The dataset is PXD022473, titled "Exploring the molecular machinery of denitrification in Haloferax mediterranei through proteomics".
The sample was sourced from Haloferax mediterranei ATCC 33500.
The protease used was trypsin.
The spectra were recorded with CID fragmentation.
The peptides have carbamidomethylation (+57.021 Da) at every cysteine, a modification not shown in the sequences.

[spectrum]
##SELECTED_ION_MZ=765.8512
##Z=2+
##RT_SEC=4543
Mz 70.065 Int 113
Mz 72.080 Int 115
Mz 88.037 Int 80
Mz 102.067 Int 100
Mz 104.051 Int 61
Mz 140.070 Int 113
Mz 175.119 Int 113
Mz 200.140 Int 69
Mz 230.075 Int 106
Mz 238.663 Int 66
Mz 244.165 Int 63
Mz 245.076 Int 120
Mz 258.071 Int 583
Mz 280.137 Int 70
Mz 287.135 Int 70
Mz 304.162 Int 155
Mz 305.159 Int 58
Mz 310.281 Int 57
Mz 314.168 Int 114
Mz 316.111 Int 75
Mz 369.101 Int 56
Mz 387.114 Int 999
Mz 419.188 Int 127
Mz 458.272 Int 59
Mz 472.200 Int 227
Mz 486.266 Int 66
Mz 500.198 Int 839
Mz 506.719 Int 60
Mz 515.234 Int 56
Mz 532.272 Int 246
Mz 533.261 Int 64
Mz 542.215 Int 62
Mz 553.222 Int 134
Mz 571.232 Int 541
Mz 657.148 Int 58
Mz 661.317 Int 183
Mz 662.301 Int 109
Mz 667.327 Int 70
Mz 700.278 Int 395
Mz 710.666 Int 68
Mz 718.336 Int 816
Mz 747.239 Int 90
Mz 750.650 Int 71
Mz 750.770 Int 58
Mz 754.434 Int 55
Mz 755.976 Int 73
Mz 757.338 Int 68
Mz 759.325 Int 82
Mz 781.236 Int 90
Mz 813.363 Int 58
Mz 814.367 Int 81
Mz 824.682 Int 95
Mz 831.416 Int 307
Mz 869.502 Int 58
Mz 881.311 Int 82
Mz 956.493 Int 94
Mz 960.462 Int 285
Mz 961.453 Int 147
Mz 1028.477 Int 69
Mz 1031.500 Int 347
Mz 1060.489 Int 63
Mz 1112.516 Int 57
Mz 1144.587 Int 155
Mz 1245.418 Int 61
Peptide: [+27.9949]-GGDELAELGELDER [90%]
Chemical formula: C62H99N17O28; Matched intensity: 70%; Protein match: Uncharacterized protein (HFX_2772, I3R888); Precursor neutral mass: 1529.688 Da; Residues whose order the peaks leave open: G1-D3
Assignments: 175.119 [y1]; 304.162 [y2]; 419.188 [y3]; 532.272 [y4]; 661.317 [y5]; 718.336 [y6]; 831.416 [y7]; 960.462 [y8]; 1031.500 [y9]; 1144.587 [y10]; 258.071 [b3]; 387.114 [b4]; 500.198 [b5]; 571.232 [b6]; 700.278 [b7]; 813.363 [b8]; 1112.516 [b11]; 287.135 [y2-NH3]; 369.101 [b4-H2O]; 553.222 [b6-H2O]; 230.075 [a3]; 472.200 [a5]; 757.338 [precursor-NH3^2]; 245.076 [int(DE)]; 314.168 [int(ELA)]